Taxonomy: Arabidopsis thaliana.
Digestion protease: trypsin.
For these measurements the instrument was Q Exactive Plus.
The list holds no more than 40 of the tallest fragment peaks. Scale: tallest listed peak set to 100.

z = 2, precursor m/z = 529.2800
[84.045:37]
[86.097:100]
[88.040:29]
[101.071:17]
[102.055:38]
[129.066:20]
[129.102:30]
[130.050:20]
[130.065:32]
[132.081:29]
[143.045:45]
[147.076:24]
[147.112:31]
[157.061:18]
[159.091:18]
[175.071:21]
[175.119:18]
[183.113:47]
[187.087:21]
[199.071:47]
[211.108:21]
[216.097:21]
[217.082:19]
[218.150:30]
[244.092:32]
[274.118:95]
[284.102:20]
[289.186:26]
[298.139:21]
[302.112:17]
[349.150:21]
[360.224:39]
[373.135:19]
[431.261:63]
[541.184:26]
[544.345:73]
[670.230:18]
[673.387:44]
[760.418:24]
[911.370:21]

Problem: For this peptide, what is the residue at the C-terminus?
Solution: The residue is lysine (K).

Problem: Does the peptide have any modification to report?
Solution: Yes, the following: cyclisation to pyroglutamate on the N-terminus.

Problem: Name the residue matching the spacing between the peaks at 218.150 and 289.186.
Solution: Observed difference: 71.036. Matching residue: alanine (A). Residue mass: 71.037.

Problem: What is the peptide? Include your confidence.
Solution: (-17.03)-QVSSELAAAAK [0.99]

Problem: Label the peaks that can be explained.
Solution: 147.112 y1+ | 218.150 y2+ | 289.186 y3+ | 360.224 y4+ | 431.261 y5+ | 544.345 y6+ | 673.387 y7+ | 760.418 y8+ | 211.108 b2+ | 298.139 b3+ | 129.102 y1-H2O+ | 84.045 a1+ | 183.113 a2+ | 147.076 internal SS-CO | 157.061 internal SS-H2O | 175.071 internal SS | 199.071 internal SE-H2O | 217.082 internal SE | 86.097 imm L/I | 101.071 imm Q | 102.055 imm E

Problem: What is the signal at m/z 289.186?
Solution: Assignment for m/z 289.186: y3+, i.e. the last 3 residues (AAK), charge 1+.

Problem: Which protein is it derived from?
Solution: Pantothenate kinase 2 (PANK2, Q8L5Y9), residues 833 to 843; number of other genes with the same peptide: 1.

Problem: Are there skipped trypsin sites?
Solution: Zero missed sites.